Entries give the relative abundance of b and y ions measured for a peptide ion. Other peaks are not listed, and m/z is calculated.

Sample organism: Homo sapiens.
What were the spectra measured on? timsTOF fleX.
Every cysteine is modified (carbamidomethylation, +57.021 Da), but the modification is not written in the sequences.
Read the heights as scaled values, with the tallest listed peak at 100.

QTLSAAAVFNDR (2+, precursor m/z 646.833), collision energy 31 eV
230.114 35 b2
551.257 16 y4
572.304 18 b6
650.326 21 y5
721.363 5 y6
742.409 33 b8
792.400 100 y7
863.437 22 y8
889.478 23 b9
950.469 28 y9
1063.553 7 y10

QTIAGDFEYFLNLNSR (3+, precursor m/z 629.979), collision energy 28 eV
489.278 56 y4
513.772 53 y8^2
603.321 45 y5
716.405 100 y6
862.394 34 b8
863.473 61 y7
1025.457 36 b9
1026.537 33 y8
1285.610 40 b11

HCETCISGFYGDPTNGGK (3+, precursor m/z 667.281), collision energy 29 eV
287.153 34 y6^2
344.613 62 b5^2
344.667 39 y7^2
375.199 42 y4
427.139 24 b3
444.671 89 b7^2
454.709 64 y9^2
473.181 52 b8^2
476.246 43 y5
528.187 32 b4
546.716 58 b9^2
556.754 56 y11^2
573.299 47 y6
600.270 54 y12^2
628.247 57 b10^2
656.758 12 b11^2
688.218 43 b5
688.326 14 y7
745.348 84 y8
801.302 100 b6
870.343 8 b15^2
888.334 32 b7
908.411 50 y9
927.365 26 b17^2
945.355 98 b8
1055.479 30 y10
1092.424 69 b9
1112.501 37 y11
1199.533 22 y12
1312.509 29 b11

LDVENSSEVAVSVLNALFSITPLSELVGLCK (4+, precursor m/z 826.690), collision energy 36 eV
229.118 100 b2
457.229 50 b4
576.317 90 y5
608.834 82 y11^2
838.968 70 y15^2
874.379 55 b8
1115.613 88 y10
1216.661 29 y11

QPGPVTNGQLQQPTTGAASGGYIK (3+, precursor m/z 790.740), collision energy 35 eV
423.260 33 y3
479.261 24 b5
513.267 29 y11^2
537.303 37 y5
561.793 100 y12^2
624.335 20 y6
625.822 41 y13^2
694.352 34 b7
695.372 24 y7
751.373 22 b8
766.409 26 y8
810.423 15 y16^2
823.431 43 y9
838.934 39 y17^2
879.432 13 b9
924.479 51 y10
992.516 22 b10
1025.526 27 y11
1120.575 25 b11
1121.577 25 y23^2
1122.579 64 y12
1248.633 23 b12
1250.638 30 y13
1378.696 17 y14

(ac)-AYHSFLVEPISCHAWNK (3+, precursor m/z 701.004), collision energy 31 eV
261.156 17 y2
277.118 6 b2
324.642 10 b5^2
328.169 18 y5^2
381.184 4 b6^2
408.185 10 y6^2
414.177 17 b3
430.719 16 b7^2
447.235 16 y3
451.701 33 y7^2
495.240 20 b8^2
501.209 24 b4
508.243 10 y8^2
518.272 2 y4
543.766 34 b9^2
556.769 99 y9^2
600.308 11 b10^2
621.290 29 y10^2
643.824 13 b11^2
648.278 33 b5
655.331 12 y5
670.824 9 y11^2
727.366 10 y12^2
761.362 75 b6
792.369 7 b13^2
800.901 14 y13^2
815.362 14 y6
827.888 10 b14^2
844.417 12 y14^2
860.430 61 b7
902.394 67 y7
912.946 14 y15^2
920.927 25 b15^2
977.949 14 b16^2
989.473 100 b8
994.478 6 y16^2
1015.478 18 y8
1086.526 2 b9
1112.531 42 y9
1199.609 12 b10
1241.573 16 y10
1340.642 2 y11
1446.672 1 b12

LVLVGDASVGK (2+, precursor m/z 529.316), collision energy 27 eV
326.244 32 b3
390.235 24 y4
425.312 59 b4
461.272 49 y5
576.299 35 y6
633.320 44 y7
668.398 13 b7
732.389 100 y8
755.430 30 b8
845.473 73 y9

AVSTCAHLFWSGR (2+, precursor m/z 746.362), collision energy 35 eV
319.172 79 y3
505.252 64 y4
519.223 100 b5
590.260 38 b6
652.320 75 y5
727.319 26 b7
765.404 65 y6
840.403 48 b8
902.463 67 y7
973.500 23 y8
987.472 67 b9
1133.531 36 y9
1234.579 20 y10
1317.604 30 b12